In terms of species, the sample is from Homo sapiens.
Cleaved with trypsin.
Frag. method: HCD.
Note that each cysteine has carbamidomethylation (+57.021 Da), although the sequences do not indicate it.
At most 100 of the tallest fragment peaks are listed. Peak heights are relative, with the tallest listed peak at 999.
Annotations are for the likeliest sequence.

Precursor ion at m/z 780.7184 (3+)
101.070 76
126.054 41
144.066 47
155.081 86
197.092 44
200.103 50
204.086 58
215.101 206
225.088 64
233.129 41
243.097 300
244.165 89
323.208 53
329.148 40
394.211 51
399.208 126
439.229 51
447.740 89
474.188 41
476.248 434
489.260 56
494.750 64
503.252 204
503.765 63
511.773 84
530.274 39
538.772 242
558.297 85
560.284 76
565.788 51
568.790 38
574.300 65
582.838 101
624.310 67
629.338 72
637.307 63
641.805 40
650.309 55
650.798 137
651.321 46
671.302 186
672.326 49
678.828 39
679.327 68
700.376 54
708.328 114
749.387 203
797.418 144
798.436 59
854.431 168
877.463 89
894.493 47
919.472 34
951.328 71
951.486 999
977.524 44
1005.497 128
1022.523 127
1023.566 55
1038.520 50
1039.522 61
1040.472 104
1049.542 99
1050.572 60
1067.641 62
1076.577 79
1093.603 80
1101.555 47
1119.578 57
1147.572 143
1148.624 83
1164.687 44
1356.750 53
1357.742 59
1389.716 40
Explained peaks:
101.070,Q immonium
155.081,internal PG
200.103,internal QA
215.101,a2+
225.088,b2-H2O+
243.097,b2+
244.165,y2+
323.208,internal PPK
329.148,internal EQA
394.211,internal PGPAA
399.208,y9++
476.248,y11++
503.252,y12-NH3++
511.773,y12++
538.772,y13-NH3++
558.297,y6+
624.310,b11++
629.338,y7+
700.376,y8+
797.418,y9+
854.431,y10+
951.486,y11+
1005.497,y12-NH3+
1022.523,y12+
1040.472,b22-NH3++
1049.542,y22++
Shortlist: {"(ac)-AEPPKAPEQEQAAPGPAAGGEAPK": "90%"}
Precursor mass error: -2.6 ppm
Intensity explained: 56%
Bond coverage: 10 of 23
Protein match: Brain acid soluble protein 1 (BASP1, P80723)
Organism: Homo sapiens
Residues whose order the peaks leave open: A1-E2, P3-Q11, G19-A22, P23-K24